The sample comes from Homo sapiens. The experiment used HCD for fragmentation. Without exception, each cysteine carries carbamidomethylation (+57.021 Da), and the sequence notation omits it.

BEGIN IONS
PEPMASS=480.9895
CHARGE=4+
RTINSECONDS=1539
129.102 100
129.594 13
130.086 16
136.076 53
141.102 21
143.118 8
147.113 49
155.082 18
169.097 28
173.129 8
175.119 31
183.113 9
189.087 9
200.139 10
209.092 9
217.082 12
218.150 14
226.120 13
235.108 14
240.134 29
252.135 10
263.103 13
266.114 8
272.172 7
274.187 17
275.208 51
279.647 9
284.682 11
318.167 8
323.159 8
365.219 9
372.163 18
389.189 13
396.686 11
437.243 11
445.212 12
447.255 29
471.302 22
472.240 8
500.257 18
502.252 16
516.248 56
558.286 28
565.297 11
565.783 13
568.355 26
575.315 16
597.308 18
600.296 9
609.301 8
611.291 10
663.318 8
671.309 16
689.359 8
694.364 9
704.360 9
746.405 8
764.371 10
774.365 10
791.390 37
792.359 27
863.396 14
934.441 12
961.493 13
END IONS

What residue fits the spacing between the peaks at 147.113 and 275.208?
The peaks are 128.095 apart, matching lysine (K) with residue mass 128.095.

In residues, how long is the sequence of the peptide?
17 residues in total.

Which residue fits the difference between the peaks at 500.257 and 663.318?
Gap: 163.061 | Match: tyrosine (Y) | Residue mass: 163.063

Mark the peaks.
{"y1 +K": 147.113, "y2 +K": 275.208, "y4 +GD": 447.255, "y5 +Q": 575.315, "y6 +E": 704.360, "y7 +S": 791.390, "y9 +AV": 961.493, "y11++ +PA": 565.297, "b3 +[Carbamyl]-GRD": 372.163, "b4 +K": 500.257, "b5 +Y": 663.318, "b6 +E": 792.359, "b6++": 396.686, "b7++ +P": 445.212, "b9++ +AA": 516.248, "b10++ +V": 565.783, "b11++ +S": 609.301, "y1-H2O": 129.102, "y1-NH3": 130.086, "y2-NH3++": 129.594, "y5-NH3": 558.286, "y5-NH3++": 279.647, "b5-H2O++": 323.159, "b11-H2O++": 600.296, "a6": 764.371, "PA-CO internal": 141.102, "PA internal": 169.097, "SE-CO internal": 189.087, "SE internal": 217.082, "PAA internal": 240.134, "Y immonium": 136.076}

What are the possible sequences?
[Carbamyl]-GRDKYEPAAVSEQGDKK (confidence 99%)